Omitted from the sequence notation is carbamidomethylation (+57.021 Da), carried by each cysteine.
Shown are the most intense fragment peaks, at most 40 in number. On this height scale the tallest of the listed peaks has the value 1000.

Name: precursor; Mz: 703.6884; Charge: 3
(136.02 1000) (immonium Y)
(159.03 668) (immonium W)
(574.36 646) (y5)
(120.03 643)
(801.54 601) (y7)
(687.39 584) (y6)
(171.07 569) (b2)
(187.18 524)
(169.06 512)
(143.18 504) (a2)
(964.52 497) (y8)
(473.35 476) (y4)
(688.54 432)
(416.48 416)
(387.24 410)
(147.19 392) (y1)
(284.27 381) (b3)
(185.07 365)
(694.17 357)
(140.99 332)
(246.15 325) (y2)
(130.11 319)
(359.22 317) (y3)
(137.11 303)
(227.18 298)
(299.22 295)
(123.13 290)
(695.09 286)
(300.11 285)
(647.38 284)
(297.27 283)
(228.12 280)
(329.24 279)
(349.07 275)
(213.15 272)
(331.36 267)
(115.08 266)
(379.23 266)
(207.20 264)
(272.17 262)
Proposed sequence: GILWESSGEGEYNITNIVK
Probability: 99%
Elemental formula: C94H145N23O32 | Monoisotopic mass: 2108.0426 Da | Explained intensity: 43% | Protein match: Chaperone protein HtpG (htpG, P57555) | Neutral mass: 2108.043 Da | Residues whose order the peaks leave open: G1-I2, W4-E11

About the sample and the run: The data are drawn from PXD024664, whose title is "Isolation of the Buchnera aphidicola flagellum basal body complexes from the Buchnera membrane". Sample organism: Buchnera aphidicola str. APS (Acyrthosiphon pisum). Sample conditions: strain: APS (symbiont of Acyrthosiphon pisum); material: Buchnera cells isolated from pea aphids; host: Acyrthosiphon pisum line LSR1, 4th instar. The peptides result from digestion with trypsin. Note that the instrument was Orbitrap Fusion. Fragment tolerance: 0.5 m/z.